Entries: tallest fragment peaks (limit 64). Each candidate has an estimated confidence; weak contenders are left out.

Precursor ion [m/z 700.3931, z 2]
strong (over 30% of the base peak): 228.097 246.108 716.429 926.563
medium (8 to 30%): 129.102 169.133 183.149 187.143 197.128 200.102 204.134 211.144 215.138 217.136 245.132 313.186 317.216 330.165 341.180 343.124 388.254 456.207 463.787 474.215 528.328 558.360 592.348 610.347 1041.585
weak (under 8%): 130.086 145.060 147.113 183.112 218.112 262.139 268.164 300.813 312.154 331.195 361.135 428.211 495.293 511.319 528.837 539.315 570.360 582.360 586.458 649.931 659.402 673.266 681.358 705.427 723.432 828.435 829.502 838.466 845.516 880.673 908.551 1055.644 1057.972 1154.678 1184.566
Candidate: SGTLDPLGTGIALGK 0.99
PTMs: none | Formula: C61H106N16O21 | Precursor error: -0.1 ppm | Explained intensity: 70% | Backbone bonds with an ion: 11 of 14 | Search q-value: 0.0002 | Order taken from the database: S1-G2, P6-L7, G10-I11
Peak labels: y1-H2O 129.102 | y1-NH3 130.086 | b2 145.060 | y1 147.113 | internal PL-CO 183.149 | internal TL-CO 187.143 | internal TL-H2O 197.128 | y2 204.134 | internal PL 211.144 | internal TL 215.138 | a3 218.112 | b3-H2O 228.097 | b3 246.108 | internal PLG 268.164 | internal TLD-H2O 312.154 | y3 317.216 | internal TLD 330.165 | b4-H2O 341.180 | y4 388.254 | b5-H2O 456.207 | y10 2+ 463.787 | b5 474.215 | internal PLGTGI 539.315 | y6 558.360 | y7 659.402 | y8 716.429 | y10-H2O 908.551 | y10 926.563 | y11 1041.585 | y12 1154.678

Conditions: Cleaved with trypsin. Instrument = Q Exactive HF.